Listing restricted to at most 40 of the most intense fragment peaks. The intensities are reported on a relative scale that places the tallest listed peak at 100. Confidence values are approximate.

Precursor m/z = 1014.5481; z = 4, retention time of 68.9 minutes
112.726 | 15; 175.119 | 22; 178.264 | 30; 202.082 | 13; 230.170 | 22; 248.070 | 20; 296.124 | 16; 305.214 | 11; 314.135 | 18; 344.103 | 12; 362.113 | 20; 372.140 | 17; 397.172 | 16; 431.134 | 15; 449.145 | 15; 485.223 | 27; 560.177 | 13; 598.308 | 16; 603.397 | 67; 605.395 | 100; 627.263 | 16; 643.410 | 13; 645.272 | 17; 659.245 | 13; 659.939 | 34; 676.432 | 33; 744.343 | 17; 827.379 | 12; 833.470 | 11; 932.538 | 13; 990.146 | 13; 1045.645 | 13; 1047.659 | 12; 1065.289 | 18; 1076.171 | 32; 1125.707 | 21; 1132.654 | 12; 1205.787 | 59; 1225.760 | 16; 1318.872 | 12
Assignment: C[Carbamidomethyl]SNSAGVGEPSETTEVTVVGDK[TMTpro]LDIPK[TMTpro]APGK[TMTpro]
Assignment confidence: probable
Elemental formula: C156[13C]21H295N39[15N]6O59S | Theoretical neutral mass: 4054.1714 Da | Precursor error: -2.0 ppm | Matched intensity: 69% | Bond coverage: 13 of 30 | Observed mass: 4054.163 Da
Interpreted peaks:
mz,ion
202.082,internal SN
248.070,b2
296.124,internal EPS-H2O
305.214,intact tag
314.135,internal EPS
344.103,b3-H2O
362.113,b3
431.134,b4-H2O
449.145,b4
560.177,b6-NH3
603.397,y6++
605.395,y3
645.272,internal PSETTE
659.245,b7-NH3
659.939,y7++
676.432,y4
990.146,y10++
1047.659,y11++
1065.289,y22+++
1076.171,y12++
1125.707,y13++
1205.787,y6
1225.760,y15++
1318.872,y7

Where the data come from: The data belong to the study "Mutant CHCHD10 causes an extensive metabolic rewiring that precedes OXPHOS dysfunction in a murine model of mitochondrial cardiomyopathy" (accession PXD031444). The specimen is from Mus musculus. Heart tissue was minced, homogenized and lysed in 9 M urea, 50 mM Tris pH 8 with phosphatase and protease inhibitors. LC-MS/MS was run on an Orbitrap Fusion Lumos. Sample conditions: material: heart. Cleavage enzyme: trypsin. Measured on Orbitrap Fusion Lumos (HCD).